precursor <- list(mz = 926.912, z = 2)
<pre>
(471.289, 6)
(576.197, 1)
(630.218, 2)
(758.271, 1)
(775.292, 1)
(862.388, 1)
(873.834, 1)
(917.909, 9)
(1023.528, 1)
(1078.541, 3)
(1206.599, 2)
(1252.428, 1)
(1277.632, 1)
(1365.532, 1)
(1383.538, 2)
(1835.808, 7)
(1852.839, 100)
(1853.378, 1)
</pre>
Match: QC[Carbamidomethyl]TGEAQYTDDIPVQK, 90%
Chemical formula: C77H121N21O30S; Calculated mass: 1851.8309 Da; Explained intensity: 90%; Organism: Periconia digitata; Order not shown by the fragments: Q1-E5, Y8-I12, P13-K16
Interpreted peaks:
<pre>
(471.289, 6) <y4>
(576.197, 1) <b5>
(630.218, 2) <b6-NH3>
(758.271, 1) <b7-NH3>
(775.292, 1) <b7>
(862.388, 1) <?>
(873.834, 1) <?>
(917.909, 9) <parent-H2O++>
(1023.528, 1) <?>
(1078.541, 3) <y9>
(1206.599, 2) <y10>
(1252.428, 1) <b11-NH3>
(1277.632, 1) <y11>
(1365.532, 1) <b12-NH3>
(1383.538, 2) <?>
(1835.808, 7) <?>
(1852.839, 100) <parent>
(1853.378, 1) <?>
</pre>

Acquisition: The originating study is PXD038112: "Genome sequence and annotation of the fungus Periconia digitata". Material from Periconia digitata was analysed. Recorded for this sample: strain: Y3 (CNCM I-4278); material: mycelium. Proteins were subjected to digestion with trypsin. MS/MS acquired on timsTOF Pro.